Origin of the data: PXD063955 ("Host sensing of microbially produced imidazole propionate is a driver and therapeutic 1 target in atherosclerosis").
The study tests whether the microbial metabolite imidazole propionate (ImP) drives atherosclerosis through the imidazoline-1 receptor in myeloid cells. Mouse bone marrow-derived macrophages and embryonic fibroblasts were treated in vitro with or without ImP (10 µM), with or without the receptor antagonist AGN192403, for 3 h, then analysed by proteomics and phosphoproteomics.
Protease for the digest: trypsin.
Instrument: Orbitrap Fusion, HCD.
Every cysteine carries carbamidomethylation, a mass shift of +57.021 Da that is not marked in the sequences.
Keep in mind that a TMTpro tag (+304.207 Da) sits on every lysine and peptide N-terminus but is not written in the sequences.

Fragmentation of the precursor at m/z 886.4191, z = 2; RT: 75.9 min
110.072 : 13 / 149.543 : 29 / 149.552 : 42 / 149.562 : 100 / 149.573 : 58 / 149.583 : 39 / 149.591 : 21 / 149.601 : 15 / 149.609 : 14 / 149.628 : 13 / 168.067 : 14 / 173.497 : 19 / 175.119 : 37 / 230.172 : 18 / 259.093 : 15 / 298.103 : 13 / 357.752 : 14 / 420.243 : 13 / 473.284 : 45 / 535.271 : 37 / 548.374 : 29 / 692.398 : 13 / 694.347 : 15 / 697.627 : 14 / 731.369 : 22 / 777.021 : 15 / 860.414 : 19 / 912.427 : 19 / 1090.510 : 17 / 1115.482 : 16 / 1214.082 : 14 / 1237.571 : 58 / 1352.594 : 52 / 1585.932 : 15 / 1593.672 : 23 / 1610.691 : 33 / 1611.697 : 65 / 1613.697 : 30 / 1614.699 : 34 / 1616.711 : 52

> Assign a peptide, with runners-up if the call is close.
#1 N(+0.98)DFTEEEEAQVR (99%)

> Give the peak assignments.
y1 (175.119), b1 (420.243), y4 (473.284), b2 (535.271), y6 (731.369), y7 (860.414), b5 (912.427), y9 (1090.510), y10 (1237.571), y11 (1352.594)

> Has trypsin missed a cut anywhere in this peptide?
Zero missed sites.

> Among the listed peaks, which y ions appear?
y1, y4, y6, y7, y9, y10 and y11.

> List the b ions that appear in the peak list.
b1, b2 and b5.